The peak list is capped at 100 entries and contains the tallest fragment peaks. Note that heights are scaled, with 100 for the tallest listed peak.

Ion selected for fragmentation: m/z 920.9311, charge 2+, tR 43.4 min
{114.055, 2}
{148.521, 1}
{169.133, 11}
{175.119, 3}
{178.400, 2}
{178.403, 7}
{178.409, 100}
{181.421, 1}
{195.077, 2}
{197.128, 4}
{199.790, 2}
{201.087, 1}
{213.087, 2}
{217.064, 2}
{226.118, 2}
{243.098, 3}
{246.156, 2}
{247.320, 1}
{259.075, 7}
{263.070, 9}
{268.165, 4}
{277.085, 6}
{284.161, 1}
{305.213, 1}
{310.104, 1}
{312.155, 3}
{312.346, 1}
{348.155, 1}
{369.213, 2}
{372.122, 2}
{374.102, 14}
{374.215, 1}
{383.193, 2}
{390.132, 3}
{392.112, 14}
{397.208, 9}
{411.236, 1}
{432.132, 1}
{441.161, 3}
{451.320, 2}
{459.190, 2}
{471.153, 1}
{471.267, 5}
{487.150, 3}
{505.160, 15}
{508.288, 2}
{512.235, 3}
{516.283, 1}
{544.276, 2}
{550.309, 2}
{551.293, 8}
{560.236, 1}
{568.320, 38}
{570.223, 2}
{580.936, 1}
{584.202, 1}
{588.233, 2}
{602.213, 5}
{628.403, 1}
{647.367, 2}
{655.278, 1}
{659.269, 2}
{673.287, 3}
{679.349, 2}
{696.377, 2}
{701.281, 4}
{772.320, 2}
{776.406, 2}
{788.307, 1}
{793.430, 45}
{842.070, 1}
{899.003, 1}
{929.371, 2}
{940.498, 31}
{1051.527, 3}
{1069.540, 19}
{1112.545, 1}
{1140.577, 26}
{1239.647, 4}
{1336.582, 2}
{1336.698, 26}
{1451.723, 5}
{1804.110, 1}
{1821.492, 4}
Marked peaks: 114.055 [b1], 169.133 [int. PV-CO], 175.119 [y1], 197.128 [int. PV], 201.087 [int. AE], 213.087 [int. DP], 226.118 [int. PQ], 243.098 [b2], 246.156 [y2], 259.075 [int. EM(+15.99)-H2O], 263.070 [int. M(+15.99)D], 268.165 [int. PVA], 277.085 [int. EM(+15.99)], 312.155 [int. DPV], 348.155 [int. AEF], 372.122 [b3-H2O], 374.102 [int. EM(+15.99)D-H2O], 374.215 [y4], 383.193 [int. DPVA], 390.132 [b3], 392.112 [int. EM(+15.99)D], 397.208 [int. PVAE], 441.161 [b4-CH4SO], 459.190 [int. M(+15.99)DPV], 471.267 [y5], 487.150 [b4-H2O], 505.160 [b4], 544.276 [int. PVAEF], 551.293 [y6-NH3], 568.320 [y6], 584.202 [b5-H2O], 602.213 [b5], 673.287 [a6], 679.349 [y7-NH3], 696.377 [y7], 701.281 [b6], 772.320 [b7], 776.406 [y8-NH3], 793.430 [y8], 940.498 [y9], 1051.527 [y10-H2O], 1069.540 [y10], 1140.577 [y11], 1239.647 [y12], 1336.698 [y13], 1451.723 [y14]
Best candidate: (+42.01)-AEM(+15.99)DPVAEFPQPPGAAR
Probability: 0.99
Modifications: acetylation on the N-terminus and oxidation on M3
Chemical formula: C80H121N21O27S
Mass error: +0.8 ppm
Explained intensity: 69%
Cleavages seen: 15 of 16
Source protein: Phosphopantothenate--cysteine ligase (PPCS, Q9HAB8)
Residues: 2-18
Protein's organism: Homo sapiens

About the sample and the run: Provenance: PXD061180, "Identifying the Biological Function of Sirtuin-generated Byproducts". Sample species: Homo sapiens. Conditions of this sample: strain: HCT116; material: cell lysate; extract: soluble fraction after 48-58 °C heat gradient; multiplexed treatments: water control, O-acetyl-ADP-ribose, ADP-ribose, nicotinamide, NAD, AMP (1 mM each). The sample was digested using trypsin. The spectra come from Orbitrap Fusion Lumos, and fragmentation was by HCD.